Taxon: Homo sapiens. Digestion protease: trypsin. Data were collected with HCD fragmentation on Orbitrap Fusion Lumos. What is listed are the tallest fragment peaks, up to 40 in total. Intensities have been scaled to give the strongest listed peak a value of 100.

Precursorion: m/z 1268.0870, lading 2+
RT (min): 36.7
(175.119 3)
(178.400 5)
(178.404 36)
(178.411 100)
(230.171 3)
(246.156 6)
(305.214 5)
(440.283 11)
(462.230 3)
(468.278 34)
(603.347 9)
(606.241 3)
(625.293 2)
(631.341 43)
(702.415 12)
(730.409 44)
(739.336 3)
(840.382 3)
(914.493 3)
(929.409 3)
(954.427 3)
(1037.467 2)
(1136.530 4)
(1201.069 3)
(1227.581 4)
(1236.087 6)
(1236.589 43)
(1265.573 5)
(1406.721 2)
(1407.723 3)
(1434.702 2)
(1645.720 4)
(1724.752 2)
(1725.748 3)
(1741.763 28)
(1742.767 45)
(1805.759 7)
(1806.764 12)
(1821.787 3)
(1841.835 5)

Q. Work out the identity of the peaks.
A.
y1 175.119
y2 246.156
intact tag 305.214
a1 440.283
y4 462.230
b1 468.278
a2 603.347
int PSYEE 606.241
y5 625.293
b2 631.341
a3 702.415
b3 730.409
y6 739.336
y7 840.382
b5 914.493
y8 954.427
y9-CH4SO 1037.467
y10-CH4SO 1136.530
precursor-CH4SO(2+) 1236.087
y11-CH4SO 1265.573
a9 1406.721
a9 M+1 1407.723
b9 1434.702
y15-CH4SO 1741.763
y15-CH4SO M+1 1742.767
y15 1805.759
y15 M+1 1806.764

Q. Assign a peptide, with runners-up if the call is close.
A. (tmtpro)-YYVPSYEEVM(ox)NTNYSEAR
Est. probability: 0.99

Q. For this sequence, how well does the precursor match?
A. Error -0.1 ppm vs. calculated m/z 1268.0871.